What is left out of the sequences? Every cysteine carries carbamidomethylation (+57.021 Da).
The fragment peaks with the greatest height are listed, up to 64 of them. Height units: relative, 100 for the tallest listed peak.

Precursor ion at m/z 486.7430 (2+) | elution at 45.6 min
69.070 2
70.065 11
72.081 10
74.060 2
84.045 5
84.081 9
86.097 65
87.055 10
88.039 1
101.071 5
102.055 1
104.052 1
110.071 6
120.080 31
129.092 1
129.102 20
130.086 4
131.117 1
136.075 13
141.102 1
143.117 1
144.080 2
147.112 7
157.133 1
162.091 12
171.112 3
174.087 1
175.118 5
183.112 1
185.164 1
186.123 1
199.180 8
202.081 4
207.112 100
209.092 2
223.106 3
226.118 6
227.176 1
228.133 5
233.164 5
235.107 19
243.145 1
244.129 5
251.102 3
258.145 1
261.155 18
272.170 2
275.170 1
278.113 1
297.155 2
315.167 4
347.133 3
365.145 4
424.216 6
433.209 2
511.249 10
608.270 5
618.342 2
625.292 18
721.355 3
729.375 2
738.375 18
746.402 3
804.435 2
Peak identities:
y1 +K: 147.112
y2 +N: 261.155
y3 +Y: 424.216
y4 +S: 511.249
y5 +N: 625.292
y6 +I: 738.375
b2 +SF: 235.107
y1-H2O: 129.102
y1-NH3: 130.086
y2-H2O: 243.145
y2-NH3: 244.129
y5-NH3: 608.270
y6-NH3: 721.355
a2: 207.112
NS-CO internal: 174.087
NS internal: 202.081
SY-CO internal: 223.106
IN internal: 228.133
SY internal: 251.102
YN internal: 278.113
INS-H2O internal: 297.155
INS internal: 315.167
NSY-H2O internal: 347.133
NSY internal: 365.145
imm(K-NH3): 84.081
imm(L/I): 86.097
imm(N): 87.055
imm(F): 120.080
imm(Y): 136.075
Candidates, best first:
1. SFINSYNK	very strong, 99%
Modifications: none; Monoisotopic mass: 971.4712 Da; Precursor error: +0.2 ppm; Share of listed intensity explained: 78%; Bond coverage: 6 of 7; Source protein: Choline transporter-like protein (MEDL_39731, A0A8S3TC62); Location: 620-627; Taxon: Mytilus edulis; Neutral mass: 971.471 Da

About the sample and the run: The sample was obtained from Mytilus edulis. Recorded for this sample: material: digestive gland mitochondria; extract: phosphoprotein enrichment; treatment: normoxic control. Proteins were proteolysed with trypsin. Instrument = Q Exactive.